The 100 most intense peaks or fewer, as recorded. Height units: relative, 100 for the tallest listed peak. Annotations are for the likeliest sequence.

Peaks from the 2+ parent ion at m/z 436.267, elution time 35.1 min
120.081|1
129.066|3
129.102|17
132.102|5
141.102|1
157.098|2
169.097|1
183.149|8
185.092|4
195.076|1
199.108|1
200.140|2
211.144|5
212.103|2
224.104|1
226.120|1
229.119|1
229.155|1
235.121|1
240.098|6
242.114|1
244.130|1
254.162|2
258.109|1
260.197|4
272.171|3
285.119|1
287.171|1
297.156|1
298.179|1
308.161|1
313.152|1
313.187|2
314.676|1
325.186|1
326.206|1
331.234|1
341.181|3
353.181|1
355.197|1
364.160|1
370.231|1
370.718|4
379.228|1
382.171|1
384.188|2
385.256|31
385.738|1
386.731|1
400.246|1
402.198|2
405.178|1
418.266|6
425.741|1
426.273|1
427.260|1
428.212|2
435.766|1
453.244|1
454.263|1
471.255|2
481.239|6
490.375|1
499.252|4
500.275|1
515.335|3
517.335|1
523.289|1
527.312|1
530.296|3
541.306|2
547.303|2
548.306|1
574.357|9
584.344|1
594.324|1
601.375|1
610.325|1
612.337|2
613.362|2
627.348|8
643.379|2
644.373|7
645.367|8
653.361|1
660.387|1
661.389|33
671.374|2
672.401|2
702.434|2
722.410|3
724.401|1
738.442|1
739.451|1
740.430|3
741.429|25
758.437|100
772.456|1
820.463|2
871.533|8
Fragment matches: internal GV-CO (129.102); y1 (132.102); internal GV (157.098); a2 (183.149); internal PS (185.092); internal AK (200.140); b2 (211.144); internal PSG-H2O (224.104); internal SGV-H2O (226.120); internal PSG (242.114); internal SGV (244.130); y2 (260.197); internal SAK (287.171); b3 (298.179); y3 (331.234); internal PSGV (341.181); b4 (355.197); b8^2 (370.718); y4 (418.266); a5 (426.273); p-H2O^2 (427.260); internal PSGVS (428.212); b5 (454.263); internal PSGVSA (499.252); y5 (517.335); b6-H2O (523.289); y6 (574.357); a7 (584.344); b7-H2O (594.324); b7 (612.337); y7-H2O (643.379); y7 (661.389); b8 (740.430); y8 (758.437)
Suggested sequence: LPSGVSAKL (99%)
Matched intensity: 56%; Cleavages seen: 8 of 8; Source protein: RRP12-like protein (RRP12, Q5JTH9); Taxon: Homo sapiens; Stretches of unproven order: none

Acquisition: The sample comes from Homo sapiens. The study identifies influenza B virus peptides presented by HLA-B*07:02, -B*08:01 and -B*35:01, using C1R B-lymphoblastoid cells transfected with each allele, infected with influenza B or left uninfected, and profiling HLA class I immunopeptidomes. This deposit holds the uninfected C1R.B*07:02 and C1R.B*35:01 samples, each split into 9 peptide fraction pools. Sample details: strain: C1R.B*07:02; material: B-lymphoblastoid cells; genotype: transfected with HLA-B*07:02; treatment: uninfected; extract: HLA class I peptides immunopurified with W6/32 antibody; fraction: pool 4. Protease treatment was omitted before the peptides were measured. The instrument in this experiment was Q Exactive.